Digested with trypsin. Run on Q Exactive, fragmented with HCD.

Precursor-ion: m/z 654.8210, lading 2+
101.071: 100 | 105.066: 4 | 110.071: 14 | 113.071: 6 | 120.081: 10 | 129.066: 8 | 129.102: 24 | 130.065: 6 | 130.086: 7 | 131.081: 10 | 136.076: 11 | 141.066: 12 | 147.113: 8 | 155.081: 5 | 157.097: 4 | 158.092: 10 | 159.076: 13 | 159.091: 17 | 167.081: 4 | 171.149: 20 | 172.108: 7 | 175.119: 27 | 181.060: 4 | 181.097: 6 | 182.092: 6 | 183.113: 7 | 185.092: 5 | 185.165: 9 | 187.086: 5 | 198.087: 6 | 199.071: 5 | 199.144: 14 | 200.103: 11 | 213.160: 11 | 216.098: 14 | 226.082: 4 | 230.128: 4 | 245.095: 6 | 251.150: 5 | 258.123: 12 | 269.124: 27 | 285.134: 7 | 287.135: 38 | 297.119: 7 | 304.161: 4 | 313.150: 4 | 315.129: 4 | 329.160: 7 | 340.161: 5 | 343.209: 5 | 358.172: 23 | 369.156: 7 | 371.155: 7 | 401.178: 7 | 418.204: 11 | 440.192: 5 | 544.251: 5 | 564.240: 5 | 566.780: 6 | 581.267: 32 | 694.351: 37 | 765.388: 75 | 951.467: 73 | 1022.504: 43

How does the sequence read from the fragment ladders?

The precursor, m/z 654.8210 with charge state 2+, has neutral mass 1307.627 Da.

y ladder, starting at 19.018 for water plus a proton, read from the C-terminus:
y1 175.119: +156.101 = R
y2 304.161: +129.042 = E
y3 418.204: +114.043 = N
y4 581.267: +163.063 = Y
y5 694.351: +113.084 = L/I
y6 765.388: +71.037 = A
y7 951.467: +186.079 = W
y8 1022.504: +71.037 = A
End of the y ladder to MH+: 286.13 = a gap that this step does not resolve

b series, read from the N-terminus, beginning at a proton (1.007):
b2 159.076: +158.069 = a mass that would fit A + S, or G + T
b3 287.135: +128.059 = Q
b4 358.172: +71.037 = A
b5 544.251: +186.079 = W

These steps get as far as [158.069 Da]QAWALYNER, leaving the gaps open. L stands for leucine or isoleucine, which have the same mass.

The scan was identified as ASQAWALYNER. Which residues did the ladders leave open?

158.069: AS, 158.069 by calculation
Peptide mass: 1307.626 Da (calculated).

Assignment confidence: 99%
Matched peaks: immonium Q (101.071), a_2 (131.081), immonium Y (136.076), b_2-H2O (141.066), y_1-NH3 (158.092), b_2 (159.076), immonium W (159.091), internal QA-CO (172.108), y_1 (175.119), internal SQ-H2O (198.087), internal QA (200.103), internal SQ (216.098), internal AW-CO (230.128), internal AW (258.123), b_3-H2O (269.124), b_3 (287.135), y_2 (304.161), internal AWA (329.160), b_4-H2O (340.161), b_4 (358.172), y_3-NH3 (401.178), y_3 (418.204), b_5 (544.251), y_4-NH3 (564.240), y_9-H2O++ (566.780), y_4 (581.267), y_5 (694.351), y_6 (765.388), y_7 (951.467), y_8 (1022.504)